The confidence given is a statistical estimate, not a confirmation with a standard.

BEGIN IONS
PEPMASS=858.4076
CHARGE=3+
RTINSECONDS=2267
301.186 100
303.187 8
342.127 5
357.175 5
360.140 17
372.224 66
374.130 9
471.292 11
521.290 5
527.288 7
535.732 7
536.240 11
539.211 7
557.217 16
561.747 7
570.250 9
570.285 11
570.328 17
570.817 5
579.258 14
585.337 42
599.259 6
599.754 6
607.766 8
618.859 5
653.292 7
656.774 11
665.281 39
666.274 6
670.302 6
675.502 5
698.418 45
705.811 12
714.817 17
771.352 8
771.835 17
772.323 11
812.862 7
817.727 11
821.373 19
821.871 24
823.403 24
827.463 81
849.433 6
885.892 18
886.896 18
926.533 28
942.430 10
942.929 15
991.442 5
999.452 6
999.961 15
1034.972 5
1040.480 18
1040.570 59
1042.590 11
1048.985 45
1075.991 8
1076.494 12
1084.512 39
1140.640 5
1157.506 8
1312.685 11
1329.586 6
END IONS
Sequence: (cam)-EEMSQLTGQNSGDVNVEINVAPGK 15%; EEM(cam)SQLTGQNSGDVNVEINVAPGK 10%
The fragments leave the site open.
Identified fragments for the first candidate: [(301.19, "y3"), (372.22, "y4"), (471.29, "y5"), (585.34, "y6"), (698.42, "y7"), (827.46, "y8"), (926.53, "y9"), (1040.57, "y10"), (570.33, "y11^2"), (849.43, "y17^2"), (1157.51, "b10-18"), (357.18, "int(EIN)"), (374.13, "int(NSGD)")]

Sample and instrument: The sample originates from Homo sapiens. The proteins underwent trypsin digestion.